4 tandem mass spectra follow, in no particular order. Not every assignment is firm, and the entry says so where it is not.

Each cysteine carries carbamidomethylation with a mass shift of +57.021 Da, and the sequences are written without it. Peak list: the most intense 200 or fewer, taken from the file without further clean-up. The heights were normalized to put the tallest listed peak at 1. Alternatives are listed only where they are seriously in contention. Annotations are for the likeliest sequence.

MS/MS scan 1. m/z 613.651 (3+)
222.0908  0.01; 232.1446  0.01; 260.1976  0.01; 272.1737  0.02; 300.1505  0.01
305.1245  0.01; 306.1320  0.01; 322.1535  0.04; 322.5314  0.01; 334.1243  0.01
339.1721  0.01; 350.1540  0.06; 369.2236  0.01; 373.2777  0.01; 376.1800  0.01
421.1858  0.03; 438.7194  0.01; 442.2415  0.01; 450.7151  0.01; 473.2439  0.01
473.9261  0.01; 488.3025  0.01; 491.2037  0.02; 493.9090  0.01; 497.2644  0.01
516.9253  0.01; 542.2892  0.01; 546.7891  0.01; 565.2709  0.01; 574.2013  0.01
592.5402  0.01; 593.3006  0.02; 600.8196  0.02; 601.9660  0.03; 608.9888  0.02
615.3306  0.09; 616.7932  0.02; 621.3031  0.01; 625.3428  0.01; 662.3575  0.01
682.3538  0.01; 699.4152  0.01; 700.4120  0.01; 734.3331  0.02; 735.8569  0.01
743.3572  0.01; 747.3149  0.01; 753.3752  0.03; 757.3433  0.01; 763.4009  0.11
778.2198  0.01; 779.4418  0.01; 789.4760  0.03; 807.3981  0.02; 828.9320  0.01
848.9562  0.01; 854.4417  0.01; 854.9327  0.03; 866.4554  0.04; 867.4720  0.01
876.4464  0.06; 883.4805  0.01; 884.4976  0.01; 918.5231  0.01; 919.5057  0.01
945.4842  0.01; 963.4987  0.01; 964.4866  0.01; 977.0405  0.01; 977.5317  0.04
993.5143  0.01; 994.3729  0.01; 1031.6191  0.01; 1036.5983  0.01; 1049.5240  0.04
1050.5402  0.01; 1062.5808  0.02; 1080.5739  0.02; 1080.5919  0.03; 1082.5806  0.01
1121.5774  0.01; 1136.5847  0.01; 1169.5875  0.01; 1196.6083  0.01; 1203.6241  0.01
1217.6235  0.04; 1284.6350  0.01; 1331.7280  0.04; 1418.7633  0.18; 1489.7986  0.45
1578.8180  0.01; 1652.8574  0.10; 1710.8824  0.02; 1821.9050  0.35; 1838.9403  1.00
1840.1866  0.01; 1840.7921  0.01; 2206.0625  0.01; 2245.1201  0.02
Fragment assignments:
| m/z | ion |
|---|---|
| 272.1737 | y(2) |
| 322.1535 | a(2) |
| 350.1540 | b(2) |
| 369.2236 | y(3) |
| 421.1858 | b(3) |
| 473.2439 | b(7)-18(2+) |
| 600.8196 | y(9)-18(2+) |
| 621.3031 | b(5) |
| 735.8569 | b(11)(2+) |
| 876.4464 | y(7) |
| 945.4842 | b(7)-18 |
| 963.4987 | b(7) |
| 1331.7280 | y(10) |
| 1418.7633 | y(11) |
| 1489.7986 | y(12) |
| 1652.8574 | y(13) |
| 1838.9403 | prec |
Top hit: WYASLQK[+86.0368]PSWHPPR (90%)
Monoisotopic mass: 1837.9264 Da
Explained intensity: 57%
Backbone bonds with an ion: 8 of 13
Protein's organism: Mus musculus
Observed mass: 1837.931 Da

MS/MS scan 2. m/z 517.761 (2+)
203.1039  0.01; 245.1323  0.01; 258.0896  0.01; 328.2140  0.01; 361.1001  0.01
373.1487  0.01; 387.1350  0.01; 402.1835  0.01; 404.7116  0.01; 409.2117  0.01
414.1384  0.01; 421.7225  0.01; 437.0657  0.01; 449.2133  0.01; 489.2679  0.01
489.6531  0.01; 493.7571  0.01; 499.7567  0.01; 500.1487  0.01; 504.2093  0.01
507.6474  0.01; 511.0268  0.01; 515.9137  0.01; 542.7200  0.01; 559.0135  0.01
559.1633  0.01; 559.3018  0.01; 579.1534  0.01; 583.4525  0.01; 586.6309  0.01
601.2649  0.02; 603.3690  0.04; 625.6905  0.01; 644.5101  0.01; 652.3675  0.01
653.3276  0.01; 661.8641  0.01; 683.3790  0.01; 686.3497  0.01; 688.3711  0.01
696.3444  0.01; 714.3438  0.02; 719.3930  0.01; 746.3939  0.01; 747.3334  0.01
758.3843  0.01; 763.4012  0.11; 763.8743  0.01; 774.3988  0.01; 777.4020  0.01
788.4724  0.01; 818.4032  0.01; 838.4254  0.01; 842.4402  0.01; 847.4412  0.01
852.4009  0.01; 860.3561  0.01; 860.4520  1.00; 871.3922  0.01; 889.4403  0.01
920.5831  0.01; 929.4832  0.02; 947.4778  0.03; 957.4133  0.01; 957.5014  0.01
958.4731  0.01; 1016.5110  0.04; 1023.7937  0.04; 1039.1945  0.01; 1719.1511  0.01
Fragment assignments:
| m/z | ion |
|---|---|
| 258.0896 | internal PC |
| 387.1350 | internal PCE |
| 414.1384 | b(4)-18 |
| 421.7225 | y(6)-18(2+) |
| 504.2093 | internal CEK[+86.0368] |
| 601.2649 | internal PCEK[+86.0368] |
| 603.3690 | y(4) |
| 714.3438 | internal PCEK[+86.0368]L |
| 763.4012 | y(5) |
| 842.4402 | y(6)-18 |
| 860.4520 | y(6) |
| 871.3922 | b(7)-17 |
| 929.4832 | y(7)-18 |
| 947.4778 | y(7) |
Top hit: SSPCEK[+86.0368]LK (85%)
Monoisotopic mass: 1033.5114 Da
Explained intensity: 78%
Backbone bonds with an ion: 4 of 7
Protein's organism: Mus musculus
Observed mass: 1033.507 Da

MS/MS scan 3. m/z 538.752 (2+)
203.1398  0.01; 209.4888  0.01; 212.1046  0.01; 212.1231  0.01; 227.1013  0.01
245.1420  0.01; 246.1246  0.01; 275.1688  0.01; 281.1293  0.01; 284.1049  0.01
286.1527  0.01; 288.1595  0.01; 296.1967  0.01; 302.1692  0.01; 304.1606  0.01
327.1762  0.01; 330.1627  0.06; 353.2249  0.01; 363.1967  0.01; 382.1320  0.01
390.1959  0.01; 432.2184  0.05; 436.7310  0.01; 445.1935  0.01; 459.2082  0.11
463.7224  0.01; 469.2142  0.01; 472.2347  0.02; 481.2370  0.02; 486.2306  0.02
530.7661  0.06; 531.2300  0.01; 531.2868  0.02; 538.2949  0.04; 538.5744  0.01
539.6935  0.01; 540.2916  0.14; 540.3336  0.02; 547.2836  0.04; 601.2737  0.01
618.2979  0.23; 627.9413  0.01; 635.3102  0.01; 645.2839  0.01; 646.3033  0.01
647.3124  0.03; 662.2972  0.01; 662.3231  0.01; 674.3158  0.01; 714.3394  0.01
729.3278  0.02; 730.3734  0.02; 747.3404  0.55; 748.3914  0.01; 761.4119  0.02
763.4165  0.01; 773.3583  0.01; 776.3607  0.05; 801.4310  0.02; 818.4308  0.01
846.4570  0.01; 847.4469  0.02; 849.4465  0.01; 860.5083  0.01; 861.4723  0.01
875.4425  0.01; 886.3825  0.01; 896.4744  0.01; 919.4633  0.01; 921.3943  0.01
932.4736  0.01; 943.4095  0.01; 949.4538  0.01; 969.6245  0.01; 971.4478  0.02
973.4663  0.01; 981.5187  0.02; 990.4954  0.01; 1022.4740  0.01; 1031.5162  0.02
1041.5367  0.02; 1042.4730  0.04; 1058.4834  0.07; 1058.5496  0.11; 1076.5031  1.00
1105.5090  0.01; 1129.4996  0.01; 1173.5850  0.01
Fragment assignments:
| m/z | ion |
|---|---|
| 286.1527 | y(2)-18 |
| 302.1692 | a(2) |
| 304.1606 | y(2) |
| 330.1627 | b(2) |
| 432.2184 | y(3) |
| 459.2082 | b(3) |
| 472.2347 | y(6)-18(2+) |
| 481.2370 | y(6)(2+) |
| 601.2737 | y(4)-17 |
| 618.2979 | y(4) |
| 645.2839 | b(4) |
| 729.3278 | y(5)-18 |
| 747.3404 | y(5) |
| 1076.5031 | prec |
Top hit: DK[+86.0368]EWQER (90%)
Monoisotopic mass: 1075.4934 Da
Explained intensity: 64%
Backbone bonds with an ion: 5 of 6
Protein's organism: Mus musculus
Observed mass: 1075.489 Da

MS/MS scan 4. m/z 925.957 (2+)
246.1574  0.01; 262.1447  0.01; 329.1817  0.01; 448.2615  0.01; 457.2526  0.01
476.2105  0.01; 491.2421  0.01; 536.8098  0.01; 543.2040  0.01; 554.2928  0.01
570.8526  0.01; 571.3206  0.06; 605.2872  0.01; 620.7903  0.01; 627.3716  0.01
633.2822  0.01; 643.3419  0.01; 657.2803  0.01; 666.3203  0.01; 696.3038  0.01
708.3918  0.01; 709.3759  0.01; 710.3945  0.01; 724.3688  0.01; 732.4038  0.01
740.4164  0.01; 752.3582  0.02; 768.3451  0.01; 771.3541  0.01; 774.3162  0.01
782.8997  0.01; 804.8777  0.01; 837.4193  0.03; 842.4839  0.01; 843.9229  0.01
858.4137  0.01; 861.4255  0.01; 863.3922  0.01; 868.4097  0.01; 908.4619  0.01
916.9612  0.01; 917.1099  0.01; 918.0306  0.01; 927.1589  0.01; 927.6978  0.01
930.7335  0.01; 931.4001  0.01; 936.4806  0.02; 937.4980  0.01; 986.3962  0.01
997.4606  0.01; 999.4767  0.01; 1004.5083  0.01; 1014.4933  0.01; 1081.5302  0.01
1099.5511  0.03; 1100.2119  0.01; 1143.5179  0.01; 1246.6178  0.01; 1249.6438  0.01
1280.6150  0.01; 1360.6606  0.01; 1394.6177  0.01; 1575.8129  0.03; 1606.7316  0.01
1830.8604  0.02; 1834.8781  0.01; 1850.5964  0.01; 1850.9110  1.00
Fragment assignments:
| m/z | ion |
|---|---|
| 246.1574 | y(2) |
| 491.2421 | b(3) |
| 554.2928 | y(5)-17 |
| 571.3206 | y(5) |
| 605.2872 | b(4) |
| 724.3688 | a(5) |
| 752.3582 | b(5) |
| 837.4193 | y(7) |
| 916.9612 | prec-18(2+) |
| 936.4806 | y(8) |
| 997.4606 | b(7)-17 |
| 1014.4933 | b(7) |
| 1081.5302 | y(9)-18 |
| 1099.5511 | y(9) |
| 1246.6178 | y(10) |
| 1360.6606 | y(11) |
| 1850.9110 | prec |
Top hit: FEK[+86.0368]NFYVEHPEVAR (40%)
Observed mass: 1849.899 Da

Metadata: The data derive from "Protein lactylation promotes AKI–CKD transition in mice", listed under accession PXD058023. Sample species: Mus musculus. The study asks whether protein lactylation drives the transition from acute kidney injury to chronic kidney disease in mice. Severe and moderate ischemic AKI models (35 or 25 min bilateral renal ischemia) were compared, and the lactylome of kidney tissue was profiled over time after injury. The peptides come from proteins digested with trypsin. Acquired on timsTOF Pro. Peaks come from MaxQuant's processed lists, in which most multiply charged fragments are given as 1+.